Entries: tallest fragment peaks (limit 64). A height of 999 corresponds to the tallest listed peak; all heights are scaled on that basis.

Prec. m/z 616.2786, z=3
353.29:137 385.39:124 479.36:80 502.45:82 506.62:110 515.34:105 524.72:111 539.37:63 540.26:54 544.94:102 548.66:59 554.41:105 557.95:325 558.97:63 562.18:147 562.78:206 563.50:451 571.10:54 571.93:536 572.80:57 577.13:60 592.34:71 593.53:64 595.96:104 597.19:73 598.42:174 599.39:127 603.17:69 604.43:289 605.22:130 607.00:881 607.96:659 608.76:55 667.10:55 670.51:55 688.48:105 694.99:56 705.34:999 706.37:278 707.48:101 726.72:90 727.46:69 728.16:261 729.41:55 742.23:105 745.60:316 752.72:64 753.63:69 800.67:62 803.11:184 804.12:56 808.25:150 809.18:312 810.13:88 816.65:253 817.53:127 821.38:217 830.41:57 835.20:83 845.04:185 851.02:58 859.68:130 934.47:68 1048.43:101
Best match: GTAQNC[Carbamidomethyl]PGDKLPDKWC[Carbamidomethyl] [99%]
Elemental formula: C77H119N23O26S2
Error: +0.1 ppm
Matched intensity: 32%
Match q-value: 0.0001
Order not shown by the fragments: G1-T2, C6-K10, P12-K14
Peak annotations:
353.29 y5++
515.34 b10++
562.78 b11-H2O++
571.93 b11++
688.48 y11++
705.34 y5+
706.37 y5+ isotope
742.23 b14++
745.60 y12++
809.18 y13++
835.20 b15++
845.04 y14++

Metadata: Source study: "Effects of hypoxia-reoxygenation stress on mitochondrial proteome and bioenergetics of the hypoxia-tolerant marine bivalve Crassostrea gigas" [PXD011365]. Organism: Magallana gigas. Experimental condition: material: gill mitochondria; extract: phosphoprotein-enriched mitochondrial proteins. Enzyme: trypsin. Fragment m/z values are accurate only to about 0.5.